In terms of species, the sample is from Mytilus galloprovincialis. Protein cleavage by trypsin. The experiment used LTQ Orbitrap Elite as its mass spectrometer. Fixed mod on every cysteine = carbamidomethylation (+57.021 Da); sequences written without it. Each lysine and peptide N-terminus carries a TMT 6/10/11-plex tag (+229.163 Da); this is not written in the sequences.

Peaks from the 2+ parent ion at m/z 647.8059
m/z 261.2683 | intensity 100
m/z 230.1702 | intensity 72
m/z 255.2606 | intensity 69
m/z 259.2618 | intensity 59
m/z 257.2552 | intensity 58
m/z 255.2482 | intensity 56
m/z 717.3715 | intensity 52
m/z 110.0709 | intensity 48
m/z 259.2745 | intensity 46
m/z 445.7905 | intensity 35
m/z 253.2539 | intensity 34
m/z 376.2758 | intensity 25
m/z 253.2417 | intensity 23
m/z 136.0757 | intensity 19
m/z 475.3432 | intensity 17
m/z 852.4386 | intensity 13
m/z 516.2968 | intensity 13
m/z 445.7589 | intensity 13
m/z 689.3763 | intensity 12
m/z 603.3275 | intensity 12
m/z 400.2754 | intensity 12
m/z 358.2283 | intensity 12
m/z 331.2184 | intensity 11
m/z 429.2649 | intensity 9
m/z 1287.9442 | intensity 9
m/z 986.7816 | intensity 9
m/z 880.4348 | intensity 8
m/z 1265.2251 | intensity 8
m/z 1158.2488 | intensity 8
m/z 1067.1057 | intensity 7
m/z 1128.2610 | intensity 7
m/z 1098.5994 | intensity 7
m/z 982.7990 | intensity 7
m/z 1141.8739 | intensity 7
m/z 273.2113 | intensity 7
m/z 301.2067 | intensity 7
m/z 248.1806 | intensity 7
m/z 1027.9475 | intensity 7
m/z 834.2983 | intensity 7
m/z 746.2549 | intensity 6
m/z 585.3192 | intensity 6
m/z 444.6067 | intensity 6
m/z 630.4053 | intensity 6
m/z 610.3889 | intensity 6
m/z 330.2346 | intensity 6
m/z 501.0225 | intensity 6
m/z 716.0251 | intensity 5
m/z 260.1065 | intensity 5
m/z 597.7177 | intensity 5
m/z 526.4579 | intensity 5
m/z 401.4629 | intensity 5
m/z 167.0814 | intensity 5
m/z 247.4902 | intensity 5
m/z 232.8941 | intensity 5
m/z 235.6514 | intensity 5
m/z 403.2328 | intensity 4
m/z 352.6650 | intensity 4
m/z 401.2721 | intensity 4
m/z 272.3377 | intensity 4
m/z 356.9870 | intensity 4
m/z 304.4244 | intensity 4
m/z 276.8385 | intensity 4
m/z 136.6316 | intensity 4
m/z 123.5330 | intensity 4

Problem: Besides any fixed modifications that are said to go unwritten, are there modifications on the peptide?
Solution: No, none to report.

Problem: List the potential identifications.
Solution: QASSNYHQM
Posterior probability: 98%

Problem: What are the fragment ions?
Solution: 110.0709 = imm H; 136.0757 = imm Y; 230.1702 = cleaved tag; 260.1065 = y2-H2O; 330.2346 = a1; 358.2283 = b1; 401.2721 = a2; 429.2649 = b2; 516.2968 = b3; 585.3192 = b4-H2O; 603.3275 = b4; 689.3763 = a5; 717.3715 = b5; 852.4386 = a6; 880.4348 = b6